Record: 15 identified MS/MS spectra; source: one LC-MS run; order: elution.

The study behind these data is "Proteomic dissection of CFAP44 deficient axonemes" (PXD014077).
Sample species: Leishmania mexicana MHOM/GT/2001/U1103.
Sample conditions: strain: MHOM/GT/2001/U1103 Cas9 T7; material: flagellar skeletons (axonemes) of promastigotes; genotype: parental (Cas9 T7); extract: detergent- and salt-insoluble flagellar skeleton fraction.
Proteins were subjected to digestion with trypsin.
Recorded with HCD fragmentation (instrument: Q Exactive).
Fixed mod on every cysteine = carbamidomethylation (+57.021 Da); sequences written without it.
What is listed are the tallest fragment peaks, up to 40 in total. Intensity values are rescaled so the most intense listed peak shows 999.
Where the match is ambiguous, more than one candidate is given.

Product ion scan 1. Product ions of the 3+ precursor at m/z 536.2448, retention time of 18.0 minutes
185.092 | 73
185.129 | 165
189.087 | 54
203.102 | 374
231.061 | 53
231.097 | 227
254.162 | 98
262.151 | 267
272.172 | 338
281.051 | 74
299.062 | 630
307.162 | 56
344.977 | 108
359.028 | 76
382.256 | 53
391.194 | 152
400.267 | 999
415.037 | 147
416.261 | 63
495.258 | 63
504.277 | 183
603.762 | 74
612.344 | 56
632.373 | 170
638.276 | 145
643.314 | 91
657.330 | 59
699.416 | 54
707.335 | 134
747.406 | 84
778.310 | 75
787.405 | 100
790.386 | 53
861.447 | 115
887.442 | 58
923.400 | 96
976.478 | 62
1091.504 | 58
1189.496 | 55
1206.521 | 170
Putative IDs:
1. TEAVDDDNDKIESR (confidence 0.99)
Modified residues: none | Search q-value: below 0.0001 | Precursor neutral mass: 1605.713 Da
Peak assignments:
m/z 203.102: a2
m/z 262.151: y2
m/z 231.097: b2
m/z 504.277: y4
m/z 1206.521: y10
m/z 632.373: y5
m/z 391.194: y3
m/z 861.447: y7
m/z 747.406: y6
m/z 603.762: y10^2
m/z 976.478: y8
m/z 1091.504: y9
m/z 1189.496: y10-NH3

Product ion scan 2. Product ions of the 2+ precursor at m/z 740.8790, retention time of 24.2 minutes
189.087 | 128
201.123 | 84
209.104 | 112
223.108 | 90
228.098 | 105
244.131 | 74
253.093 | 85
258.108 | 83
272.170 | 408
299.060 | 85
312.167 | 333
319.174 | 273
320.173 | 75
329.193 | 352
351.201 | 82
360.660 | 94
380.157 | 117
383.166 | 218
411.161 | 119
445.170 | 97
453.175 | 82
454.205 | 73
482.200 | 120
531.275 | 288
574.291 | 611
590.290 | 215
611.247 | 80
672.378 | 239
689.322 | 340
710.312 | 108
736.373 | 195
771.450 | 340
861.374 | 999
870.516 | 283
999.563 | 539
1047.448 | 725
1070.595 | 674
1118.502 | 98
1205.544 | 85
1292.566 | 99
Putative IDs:
1. GTDHAEVVQAVQAR (confidence 0.90)
Modified residues: none | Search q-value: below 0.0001 | Precursor neutral mass: 1479.743 Da
Peak assignments:
m/z 1070.595: y10
m/z 999.563: y9
m/z 771.450: y7
m/z 870.516: y8
m/z 672.378: y6
m/z 383.166: a4
m/z 482.200: b5
m/z 411.161: b4
m/z 710.312: b7
m/z 453.175: internal DHAE
m/z 611.247: b6
m/z 454.205: a5

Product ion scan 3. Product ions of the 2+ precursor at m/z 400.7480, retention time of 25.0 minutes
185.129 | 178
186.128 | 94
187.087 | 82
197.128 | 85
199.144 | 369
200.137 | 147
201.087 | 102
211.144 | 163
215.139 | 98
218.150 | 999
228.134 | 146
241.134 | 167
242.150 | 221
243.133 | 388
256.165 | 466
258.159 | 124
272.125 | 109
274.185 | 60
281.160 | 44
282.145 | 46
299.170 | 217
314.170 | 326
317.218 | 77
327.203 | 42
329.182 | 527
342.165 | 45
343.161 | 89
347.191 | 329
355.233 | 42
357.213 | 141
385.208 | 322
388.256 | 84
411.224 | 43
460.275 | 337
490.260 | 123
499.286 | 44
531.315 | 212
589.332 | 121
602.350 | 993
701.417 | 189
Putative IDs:
1. VVAALEAK (confidence 0.99)
Modified residues: none | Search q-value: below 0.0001 | Precursor neutral mass: 799.481 Da
Peak assignments:
m/z 218.150: y2
m/z 602.350: y6
m/z 329.182: y3-H2O
m/z 256.165: internal AAL
m/z 243.133: internal LE
m/z 199.144: b2
m/z 460.275: y4
m/z 347.191: y3
m/z 314.170: internal ALE
m/z 385.208: internal AALE
m/z 242.150: internal VAA
m/z 531.315: y5
m/z 701.417: y7
m/z 185.129: internal AL
m/z 200.137: y2-H2O
m/z 201.087: internal EA
m/z 215.139: internal LE-CO
m/z 355.233: internal VAAL

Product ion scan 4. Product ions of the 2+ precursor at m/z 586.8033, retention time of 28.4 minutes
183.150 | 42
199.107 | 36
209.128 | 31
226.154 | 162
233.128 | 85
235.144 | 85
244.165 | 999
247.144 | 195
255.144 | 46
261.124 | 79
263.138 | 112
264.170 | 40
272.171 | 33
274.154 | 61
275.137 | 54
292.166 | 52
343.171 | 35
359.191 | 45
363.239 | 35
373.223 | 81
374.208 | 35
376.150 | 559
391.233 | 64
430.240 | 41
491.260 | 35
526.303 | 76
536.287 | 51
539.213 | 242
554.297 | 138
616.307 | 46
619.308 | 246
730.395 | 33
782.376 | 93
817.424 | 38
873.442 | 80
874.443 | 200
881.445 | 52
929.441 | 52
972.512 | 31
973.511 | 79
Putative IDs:
1. KYVYPYDPK (confidence 0.99)
Modified residues: none | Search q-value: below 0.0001 | Precursor neutral mass: 1171.592 Da
Peak assignments:
m/z 244.165: y2
m/z 376.150: internal PYD
m/z 619.308: y5
m/z 539.213: internal YPYD
m/z 226.154: y2-H2O
m/z 554.297: b4
m/z 263.138: internal YV
m/z 782.376: y6
m/z 233.128: internal YP-CO
m/z 235.144: internal YV-CO
m/z 373.223: b3-H2O
m/z 261.124: internal YP
m/z 526.303: a4
m/z 391.233: b3
m/z 274.154: b2-H2O
m/z 275.137: b2-NH3
m/z 292.166: b2
m/z 929.441: b7
m/z 881.445: y7
m/z 536.287: b4-H2O
m/z 359.191: y3
m/z 264.170: a2
m/z 363.239: a3
m/z 374.208: b3-NH3
Further peaks fit a co-eluting peptide: TPVGSLGESAPR [z=2] - b2 199.107, y2 272.171, y4 430.240, y6 616.307, y9 873.442, y10 972.512

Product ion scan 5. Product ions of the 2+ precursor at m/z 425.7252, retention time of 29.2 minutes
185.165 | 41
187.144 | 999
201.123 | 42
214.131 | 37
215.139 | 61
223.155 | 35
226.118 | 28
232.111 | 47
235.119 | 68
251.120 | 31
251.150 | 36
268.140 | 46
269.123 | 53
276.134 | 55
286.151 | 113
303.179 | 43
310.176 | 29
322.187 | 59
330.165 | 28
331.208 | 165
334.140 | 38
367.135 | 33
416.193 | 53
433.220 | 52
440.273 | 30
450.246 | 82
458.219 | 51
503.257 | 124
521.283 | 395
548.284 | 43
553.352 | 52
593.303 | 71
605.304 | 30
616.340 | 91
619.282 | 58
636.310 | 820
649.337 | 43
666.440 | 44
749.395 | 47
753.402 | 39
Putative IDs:
1. TIDAFQR (confidence 0.99)
Modified residues: none | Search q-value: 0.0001 | Precursor neutral mass: 849.436 Da
Peak assignments:
m/z 187.144: a2
m/z 636.310: y5
m/z 521.283: y4
m/z 286.151: y2-NH3
m/z 450.246: y3
m/z 215.139: b2
m/z 619.282: y5-NH3
m/z 276.134: internal FQ
m/z 433.220: y3-NH3
m/z 749.395: y6
m/z 303.179: y2
m/z 334.140: internal DAF
m/z 330.165: b3
Further peaks fit a co-eluting peptide: TTDNHIPHSTAPVHLGDGVR [z=5] - y3 331.208, y5 503.257, y6 616.340, y7 753.402

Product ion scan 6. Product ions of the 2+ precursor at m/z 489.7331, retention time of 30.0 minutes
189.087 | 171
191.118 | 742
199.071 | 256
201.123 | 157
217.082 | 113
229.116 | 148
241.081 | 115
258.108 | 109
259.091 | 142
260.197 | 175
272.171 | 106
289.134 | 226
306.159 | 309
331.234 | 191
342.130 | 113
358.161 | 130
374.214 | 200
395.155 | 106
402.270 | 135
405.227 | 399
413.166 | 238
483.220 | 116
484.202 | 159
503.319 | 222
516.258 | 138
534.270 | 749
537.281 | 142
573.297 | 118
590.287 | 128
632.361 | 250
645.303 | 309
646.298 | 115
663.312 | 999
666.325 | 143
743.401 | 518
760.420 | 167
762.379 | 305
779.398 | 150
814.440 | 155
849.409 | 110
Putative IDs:
1. ESVEEVMR (confidence 0.99)
Modified residues: none | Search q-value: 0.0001 | Precursor neutral mass: 977.452 Da
Peak assignments:
m/z 663.312: y5
m/z 534.270: y4
m/z 405.227: y3
m/z 306.159: y2
m/z 645.303: y5-H2O
m/z 762.379: y6
m/z 199.071: b2-H2O
m/z 289.134: y2-NH3
m/z 189.087: a2
m/z 201.123: internal VE-CO
m/z 229.116: internal VE
m/z 259.091: internal EE
m/z 516.258: y4-H2O
m/z 358.161: internal VEE
m/z 241.081: internal EE-H2O
m/z 217.082: b2
m/z 849.409: y7
Further peaks fit a co-eluting peptide: AFQETAALK [z=2] - y2 260.197, y3 331.234, y4 402.270, y5 503.319, y6 632.361, y7 760.420

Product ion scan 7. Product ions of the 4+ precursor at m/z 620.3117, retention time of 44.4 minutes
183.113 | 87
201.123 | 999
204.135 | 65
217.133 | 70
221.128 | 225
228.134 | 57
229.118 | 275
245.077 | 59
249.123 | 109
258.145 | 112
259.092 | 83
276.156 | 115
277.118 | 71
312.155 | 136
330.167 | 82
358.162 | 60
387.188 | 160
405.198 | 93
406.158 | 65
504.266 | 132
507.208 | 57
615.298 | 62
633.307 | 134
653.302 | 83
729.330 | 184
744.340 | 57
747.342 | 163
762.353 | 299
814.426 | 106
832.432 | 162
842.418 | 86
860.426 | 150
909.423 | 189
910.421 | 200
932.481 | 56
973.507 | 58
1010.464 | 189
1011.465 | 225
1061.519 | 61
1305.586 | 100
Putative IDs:
1. EAFRENLLTVDEEDEARAAATK (confidence 0.90)
Modified residues: none | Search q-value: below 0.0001 | Precursor neutral mass: 2477.218 Da
Peak assignments:
m/z 729.330: b6-H2O
m/z 747.342: b6
m/z 832.432: a7
m/z 860.426: b7
m/z 633.307: b5
m/z 504.266: b4
m/z 1305.586: y12
m/z 842.418: b7-H2O
m/z 653.302: y12^2
m/z 615.298: b5-H2O
m/z 1061.519: y10
m/z 973.507: b8
m/z 744.340: y14-H2O^2
m/z 932.481: y9
Further peaks fit a co-eluting peptide: DLTFEEVEEK [z=2] - b2 229.118, y2 276.156, b3 330.167, y3 405.198, y6 762.353, y7 909.423, y8 1010.464

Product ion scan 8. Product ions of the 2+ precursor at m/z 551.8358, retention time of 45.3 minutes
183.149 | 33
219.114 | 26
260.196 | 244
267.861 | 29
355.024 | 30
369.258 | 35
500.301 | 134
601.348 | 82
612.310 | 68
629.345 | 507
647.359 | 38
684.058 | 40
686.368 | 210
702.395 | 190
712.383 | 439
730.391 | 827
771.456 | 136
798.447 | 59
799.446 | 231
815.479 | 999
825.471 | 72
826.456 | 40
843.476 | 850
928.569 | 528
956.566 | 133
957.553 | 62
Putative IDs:
1. RLVMETLIK (confidence 0.99)
Modified residues: none | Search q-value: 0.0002 | Precursor neutral mass: 1101.657 Da
Peak assignments:
m/z 815.479: a7
m/z 843.476: b7
m/z 730.391: b6
m/z 928.569: a8
m/z 629.345: b5
m/z 712.383: b6-H2O
m/z 260.196: y2
m/z 702.395: a6
m/z 500.301: b4
m/z 956.566: b8
m/z 601.348: a5
m/z 825.471: b7-H2O
m/z 612.310: b5-NH3
m/z 826.456: b7-NH3
m/z 369.258: b3

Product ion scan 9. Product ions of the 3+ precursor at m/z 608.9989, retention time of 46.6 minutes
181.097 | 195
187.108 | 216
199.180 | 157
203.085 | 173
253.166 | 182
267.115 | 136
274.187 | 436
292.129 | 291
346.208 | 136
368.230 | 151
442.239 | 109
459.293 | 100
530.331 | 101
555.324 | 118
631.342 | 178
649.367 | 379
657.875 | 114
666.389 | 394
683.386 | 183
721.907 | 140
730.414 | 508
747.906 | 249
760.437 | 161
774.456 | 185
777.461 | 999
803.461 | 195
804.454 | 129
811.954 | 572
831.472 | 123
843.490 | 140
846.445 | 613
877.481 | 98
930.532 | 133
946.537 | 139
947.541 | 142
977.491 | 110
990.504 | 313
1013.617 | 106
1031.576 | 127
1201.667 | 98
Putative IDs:
1. AMYQLGLRDPYRLTK (confidence 0.90)
Modified residues: none | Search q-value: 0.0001 | Precursor neutral mass: 1823.975 Da
Peak assignments:
m/z 777.461: y6
m/z 811.954: y13^2
m/z 730.414: y12^2
m/z 666.389: y11^2
m/z 203.085: b2
m/z 760.437: y6-NH3
m/z 721.907: y12-NH3^2
m/z 1031.576: y8-NH3
m/z 657.875: y11-NH3^2
m/z 442.239: internal GLRD
m/z 877.481: y14^2
m/z 1201.667: y10-NH3

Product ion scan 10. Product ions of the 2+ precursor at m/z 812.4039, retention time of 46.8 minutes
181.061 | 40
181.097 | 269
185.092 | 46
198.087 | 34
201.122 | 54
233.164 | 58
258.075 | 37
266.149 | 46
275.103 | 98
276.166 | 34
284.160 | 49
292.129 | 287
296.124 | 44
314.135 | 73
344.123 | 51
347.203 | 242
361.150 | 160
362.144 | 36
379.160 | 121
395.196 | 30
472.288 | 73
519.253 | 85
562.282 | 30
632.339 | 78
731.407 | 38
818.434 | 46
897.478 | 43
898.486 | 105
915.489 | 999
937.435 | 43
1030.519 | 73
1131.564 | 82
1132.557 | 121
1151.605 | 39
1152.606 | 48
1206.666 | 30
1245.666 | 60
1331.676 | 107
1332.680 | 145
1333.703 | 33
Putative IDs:
1. YQSLTDPSVLGDATR isolated at M+1 (confidence 0.90)
Modified residues: none | Precursor neutral mass: 1622.793 Da (M+1 peak)
Peak assignments:
m/z 915.489: y9
m/z 292.129: b2
m/z 347.203: y3
m/z 361.150: b3-H2O
m/z 1332.680: y13 13C
m/z 1132.557: y11 13C
m/z 379.160: b3
m/z 1331.676: y13
m/z 898.486: y9-H2O 13C
m/z 275.103: b2-NH3
m/z 519.253: y5
m/z 1131.564: y11
m/z 632.339: y6
m/z 314.135: internal TDP
m/z 1030.519: y10
m/z 201.122: internal SL
m/z 284.160: internal PSV
m/z 185.092: internal PS
m/z 266.149: internal PSV-H2O
m/z 818.434: y8
m/z 296.124: internal TDP-H2O
m/z 897.478: y9-H2O
m/z 731.407: y7
m/z 276.166: y2

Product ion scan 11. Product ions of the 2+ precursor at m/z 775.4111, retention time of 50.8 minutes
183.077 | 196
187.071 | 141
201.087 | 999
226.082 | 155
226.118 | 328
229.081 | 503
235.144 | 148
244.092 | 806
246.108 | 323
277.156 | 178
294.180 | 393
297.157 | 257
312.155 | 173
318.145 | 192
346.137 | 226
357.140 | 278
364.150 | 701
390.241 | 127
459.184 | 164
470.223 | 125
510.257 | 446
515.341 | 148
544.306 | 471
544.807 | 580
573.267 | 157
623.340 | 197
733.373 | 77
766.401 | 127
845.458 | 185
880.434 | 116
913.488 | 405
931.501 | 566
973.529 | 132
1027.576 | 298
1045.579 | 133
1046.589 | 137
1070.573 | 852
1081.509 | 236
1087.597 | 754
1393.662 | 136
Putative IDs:
1. EAYVPQAFEALRR (confidence 0.90)
Modified residues: none | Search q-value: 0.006 | Precursor neutral mass: 1548.808 Da
Peak assignments:
m/z 201.087: b2
m/z 1070.573: y9-NH3
m/z 1087.597: y9
m/z 364.150: b3
m/z 544.807: y9^2 13C
m/z 544.306: y9^2
m/z 297.157: internal PQA
m/z 346.137: b3-H2O
m/z 183.077: b2-H2O
m/z 845.458: y7-NH3
m/z 573.267: internal PQAFE
m/z 515.341: y4
m/z 973.529: y8-NH3
m/z 766.401: parent-H2O^2

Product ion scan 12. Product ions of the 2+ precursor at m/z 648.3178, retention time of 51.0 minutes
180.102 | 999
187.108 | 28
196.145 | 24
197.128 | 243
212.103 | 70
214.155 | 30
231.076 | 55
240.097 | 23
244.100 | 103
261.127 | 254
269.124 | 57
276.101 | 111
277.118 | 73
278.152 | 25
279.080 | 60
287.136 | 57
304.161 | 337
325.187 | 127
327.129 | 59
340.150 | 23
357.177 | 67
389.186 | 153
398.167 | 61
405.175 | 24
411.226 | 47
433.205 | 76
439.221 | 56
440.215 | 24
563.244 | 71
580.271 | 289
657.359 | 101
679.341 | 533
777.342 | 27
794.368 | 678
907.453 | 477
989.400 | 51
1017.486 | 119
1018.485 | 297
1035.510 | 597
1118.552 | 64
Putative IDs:
1. LM[Oxidation]QLDVFEER (confidence 0.99)
Modified residues: oxidation on M2 | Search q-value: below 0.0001 | Precursor neutral mass: 1294.621 Da
Peak assignments:
m/z 794.368: y6
m/z 1035.510: y8
m/z 679.341: y5
m/z 907.453: y7
m/z 304.161: y2
m/z 1018.485: y8-NH3
m/z 580.271: y4
m/z 261.127: b2
m/z 197.128: b2-CH4SO
m/z 389.186: b3
m/z 325.187: b3-CH4SO
m/z 276.101: internal M[Oxidation]Q
m/z 433.205: y3
m/z 277.118: internal FE
m/z 563.244: y4-NH3
m/z 357.177: internal QLD
m/z 1118.552: y9-CH4SO
m/z 287.136: y2-NH3
m/z 777.342: y6-NH3

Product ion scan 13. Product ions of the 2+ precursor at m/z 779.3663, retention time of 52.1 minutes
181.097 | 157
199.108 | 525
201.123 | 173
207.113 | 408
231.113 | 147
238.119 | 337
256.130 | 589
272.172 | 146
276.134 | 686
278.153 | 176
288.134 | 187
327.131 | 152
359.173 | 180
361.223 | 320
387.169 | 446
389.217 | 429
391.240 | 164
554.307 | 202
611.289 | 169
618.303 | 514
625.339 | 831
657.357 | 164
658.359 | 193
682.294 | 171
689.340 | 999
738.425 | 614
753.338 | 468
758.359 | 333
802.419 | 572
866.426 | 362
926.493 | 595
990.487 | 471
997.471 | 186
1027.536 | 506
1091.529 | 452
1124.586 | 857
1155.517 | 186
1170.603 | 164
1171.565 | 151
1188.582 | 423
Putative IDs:
1. GTFPTGMLAAM[Oxidation]AAM[Oxidation]R (confidence 0.90)
Modified residues: oxidation on M11 and oxidation on M14 | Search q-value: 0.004 | Precursor neutral mass: 1556.718 Da
Peak assignments:
m/z 689.340: y7-CH4SO
m/z 802.419: y8-CH4SO
m/z 618.303: y6-CH4SO
m/z 990.487: y10-CH4SO
m/z 753.338: y7
m/z 1091.529: y11-CH4SO
m/z 1188.582: y12-CH4SO
m/z 866.426: y8
m/z 288.134: b3-H2O
m/z 997.471: y9
m/z 1155.517: y11
m/z 278.153: a3
m/z 682.294: y6

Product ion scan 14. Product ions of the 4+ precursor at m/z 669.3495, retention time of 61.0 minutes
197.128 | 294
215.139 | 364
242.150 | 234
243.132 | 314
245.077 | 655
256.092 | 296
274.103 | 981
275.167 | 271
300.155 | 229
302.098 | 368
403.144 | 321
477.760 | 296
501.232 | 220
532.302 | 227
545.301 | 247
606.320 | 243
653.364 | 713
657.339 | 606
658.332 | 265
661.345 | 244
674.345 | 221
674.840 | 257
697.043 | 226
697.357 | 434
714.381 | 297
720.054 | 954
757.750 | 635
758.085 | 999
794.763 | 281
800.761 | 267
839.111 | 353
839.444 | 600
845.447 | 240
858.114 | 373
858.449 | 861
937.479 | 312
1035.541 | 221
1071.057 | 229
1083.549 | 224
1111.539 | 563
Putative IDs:
1. TGDELAELRLQVHQEYLEAFRR isolated at M+1 (confidence 0.90)
Modified residues: none | Precursor neutral mass: 2673.369 Da (M+1 peak)
Peak assignments:
m/z 758.085: y18^3 13C
m/z 274.103: b3
m/z 720.054: y17^3
m/z 858.449: y21^3 13C
m/z 653.364: y15^3
m/z 245.077: internal DE
m/z 757.750: y18^3
m/z 839.444: y20^3 13C
m/z 858.114: y21^3
m/z 302.098: internal GDE
m/z 215.139: internal EL-CO
m/z 839.111: y20^3
m/z 403.144: b4
m/z 243.132: internal EL
m/z 937.479: y7-NH3
m/z 256.092: b3-H2O
m/z 477.760: y7^2
m/z 275.167: y4^2
m/z 800.761: y19^3
m/z 674.840: y10^2
m/z 661.345: y5-NH3
m/z 606.320: y9^2
m/z 242.150: internal LQ
m/z 1071.057: y17-NH3^2
m/z 532.302: y4-NH3
m/z 1083.549: y8
m/z 1035.541: y16-NH3^2

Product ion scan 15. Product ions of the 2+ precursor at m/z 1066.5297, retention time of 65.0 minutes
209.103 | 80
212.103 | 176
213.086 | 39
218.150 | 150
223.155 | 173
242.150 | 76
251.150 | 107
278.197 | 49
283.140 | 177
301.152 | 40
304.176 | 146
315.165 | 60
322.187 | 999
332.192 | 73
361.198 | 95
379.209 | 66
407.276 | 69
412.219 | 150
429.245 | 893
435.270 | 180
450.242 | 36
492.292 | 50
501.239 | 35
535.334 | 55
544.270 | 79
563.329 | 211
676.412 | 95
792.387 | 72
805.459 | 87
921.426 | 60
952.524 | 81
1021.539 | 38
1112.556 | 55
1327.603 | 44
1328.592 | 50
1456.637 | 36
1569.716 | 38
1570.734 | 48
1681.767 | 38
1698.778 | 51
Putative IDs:
1. LAHIQLEFCVETFDPNAK (confidence 0.99)
Modified residues: only the fixed ones | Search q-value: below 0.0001 | Precursor neutral mass: 2131.045 Da
Peak assignments:
m/z 322.187: b3
m/z 429.245: y4
m/z 563.329: b5
m/z 435.270: b4
m/z 283.140: internal PNA
m/z 212.103: internal PN
m/z 223.155: internal HI-CO
m/z 412.219: y4-NH3
m/z 218.150: y2
m/z 304.176: b3-H2O
m/z 251.150: internal HI
m/z 676.412: b6
m/z 805.459: b7
m/z 952.524: b8
m/z 209.103: internal AH
m/z 544.270: y5
m/z 242.150: internal IQ
m/z 332.192: y3
m/z 792.387: y7
m/z 407.276: a4
m/z 379.209: internal HIQ
m/z 921.426: y8
m/z 315.165: y3-NH3
m/z 1112.556: b9
m/z 535.334: a5
m/z 492.292: internal HIQL
m/z 1327.603: y11
m/z 213.086: internal DP
m/z 1569.716: y13
m/z 1456.637: y12
m/z 450.242: internal AHIQ